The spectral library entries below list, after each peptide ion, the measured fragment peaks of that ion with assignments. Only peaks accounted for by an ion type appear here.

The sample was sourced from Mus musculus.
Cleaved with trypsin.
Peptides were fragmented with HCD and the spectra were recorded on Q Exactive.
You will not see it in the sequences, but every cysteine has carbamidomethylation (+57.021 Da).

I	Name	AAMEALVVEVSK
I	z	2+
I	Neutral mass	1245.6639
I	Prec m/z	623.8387
#peak_mz  Intensity  annotation
102.055  73  imm(E)
104.053  999  imm(M)
115.087  312  a_2
129.102  320  y_1-18
130.086  130  y_1-17
143.081  350  b_2
147.113  224  y_1
157.133  72  int(AL-28)
175.090  202  int(AM-28)
185.128  77  int(AL)
201.088  95  int(EA)
201.123  95  int(VE-28)
203.085  146  int(AM)
216.134  70  y_2-18
229.119  83  int(VE)
233.095  358  int(ME-28)
234.145  438  y_2
261.090  675  int(ME)
274.122  227  b_3
284.196  115  int(ALV)
314.171  73  int(EAL)
328.187  235  int(VVE)
332.127  613  int(AME)
333.213  319  y_3
403.165  165  b_4
441.270  119  int(LVVE)
444.245  76  y_4-18
462.256  399  y_4
474.201  102  b_5
561.324  649  y_5
587.284  76  b_6
660.392  761  y_6
773.477  630  y_7
844.513  917  y_8
955.536  116  y_9-18
973.555  549  y_9
1104.596  200  y_10
Match confidence: almost certain, 99%

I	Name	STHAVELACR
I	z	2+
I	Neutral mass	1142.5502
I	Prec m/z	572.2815
#peak_mz  Intensity  annotation
110.072  655  imm(H)
175.119  865  y_1
308.136  158  b_3-18
318.126  170  y_2-17
326.147  350  b_3
397.183  191  b_4
406.186  350  y_3
478.241  846  y_8^2+
519.267  231  y_4
648.313  233  y_5
747.384  652  y_6
818.417  999  y_7
Match confidence: almost certain, 99%

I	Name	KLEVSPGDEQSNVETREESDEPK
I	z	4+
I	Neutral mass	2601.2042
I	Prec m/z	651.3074
#peak_mz  Intensity  annotation
101.071  81  imm(Q)
102.055  200  imm(E)
129.102  430  y_1-18
147.113  120  y_1
155.081  52  int(PG)
202.082  92  int(SN)
217.081  51  int(ES)
226.154  184  y_2-18
242.186  47  b_2
243.133  60  int(LE)
244.165  949  y_2
245.077  94  int(DE)
270.108  394  int(PGD)
355.196  223  y_3-18
357.139  135  int(SPGD)
371.229  96  b_3
373.207  129  y_3
399.150  146  int(PGDE)
442.301  59  a_4
470.296  302  b_4
527.208  66  int(PGDEQ)
529.333  59  a_5
539.318  164  b_5-18
545.754  273  y_9^2+
557.329  498  b_5
575.264  82  y_5
610.275  327  y_10^2+
614.243  83  int(PGDEQS)
659.808  265  y_11^2+
682.632  142  y_18^3+
708.316  51  y_12-17^2+
711.404  162  b_7
716.830  295  y_12^2+
751.344  51  y_13-18^2+
751.838  101  y_13-17^2+
760.346  999  y_13^2+
815.364  93  y_14-18^2+
815.864  263  y_14-17^2+
824.375  295  y_14^2+
826.428  374  b_8
879.891  76  y_15-18^2+
888.897  103  y_15^2+
946.413  56  y_16^2+
955.470  167  b_9
966.409  58  y_17-17^2+
974.916  65  y_17^2+
Match confidence: almost certain, 99%

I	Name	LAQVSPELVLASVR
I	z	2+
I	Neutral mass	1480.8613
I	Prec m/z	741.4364
#peak_mz  Intensity  annotation
101.072  371  imm(Q)
157.134  129  a_2
175.119  78  y_1
185.129  255  b_2
200.103  204  int(AQ)
200.139  151  int(QV-28)
228.135  85  int(QV)
313.187  560  b_3
371.224  62  int(VLAS)
412.253  76  b_4
432.253  128  y_4
545.338  125  y_5
640.373  62  y_12-18^2+
644.405  119  y_6
757.481  84  y_7
983.586  999  y_9
1070.616  933  y_10
1169.689  321  y_11
1297.726  91  y_12
Match confidence: almost certain, 99%